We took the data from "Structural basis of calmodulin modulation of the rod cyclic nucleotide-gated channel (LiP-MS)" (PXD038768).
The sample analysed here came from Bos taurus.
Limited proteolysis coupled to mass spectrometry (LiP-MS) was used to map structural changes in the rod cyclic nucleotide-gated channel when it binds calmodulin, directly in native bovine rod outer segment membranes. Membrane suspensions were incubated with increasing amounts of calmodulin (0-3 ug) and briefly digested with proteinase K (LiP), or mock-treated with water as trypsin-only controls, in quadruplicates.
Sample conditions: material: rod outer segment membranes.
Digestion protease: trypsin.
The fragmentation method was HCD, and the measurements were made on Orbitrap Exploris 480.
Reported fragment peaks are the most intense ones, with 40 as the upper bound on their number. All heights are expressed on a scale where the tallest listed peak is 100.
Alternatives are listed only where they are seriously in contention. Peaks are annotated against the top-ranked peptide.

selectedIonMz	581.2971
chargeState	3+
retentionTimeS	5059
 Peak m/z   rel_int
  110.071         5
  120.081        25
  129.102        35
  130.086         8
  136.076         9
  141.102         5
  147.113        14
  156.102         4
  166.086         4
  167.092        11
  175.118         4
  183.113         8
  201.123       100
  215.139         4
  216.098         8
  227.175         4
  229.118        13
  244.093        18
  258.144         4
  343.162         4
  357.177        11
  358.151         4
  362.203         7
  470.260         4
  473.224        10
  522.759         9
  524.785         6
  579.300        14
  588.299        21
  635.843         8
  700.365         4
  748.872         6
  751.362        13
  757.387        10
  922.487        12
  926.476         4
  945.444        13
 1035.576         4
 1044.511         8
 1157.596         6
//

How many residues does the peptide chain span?
14 residues.

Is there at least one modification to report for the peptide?
Yes (carbamidomethylation on H8).

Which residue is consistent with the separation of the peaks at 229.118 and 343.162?
Taking the difference yields 114.044, in agreement with asparagine (N), residue mass 114.043.

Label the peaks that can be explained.
- y1+, 147.11
- y3+, 362.20
- y5+, 588.30
- y6+, 751.36
- y7+, 945.44
- y7++, 473.22
- y8+, 1044.51
- y8++, 522.76
- y9+, 1157.60
- y9++, 579.30
- y10++, 635.84
- y11++, 700.37
- y12++, 757.39
- b2+, 229.12
- b3+, 343.16
- y1-H2O+, 129.10
- y1-NH3+, 130.09
- y2-NH3+, 258.14
- y12-NH3++, 748.87
- a2+, 201.12
- int(SQ), 216.10
- int(IL), 227.18
- int(NE), 244.09
- int(LNE), 357.18
- int(H(cam)Y), 358.15
- int(LNEI), 470.26
- immonium H, 110.07
- immonium Y, 136.08

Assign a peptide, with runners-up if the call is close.
DLNEILVH(cam)YPESQK
Conf.: 0.90

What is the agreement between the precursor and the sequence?
Compared with the calculated m/z (581.2967), the error amounts to +0.7 ppm.

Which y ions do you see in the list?
y1, y3, y5, y6, y7, y8, y9, y10, y11 and y12.

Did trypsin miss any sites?
No missed sites.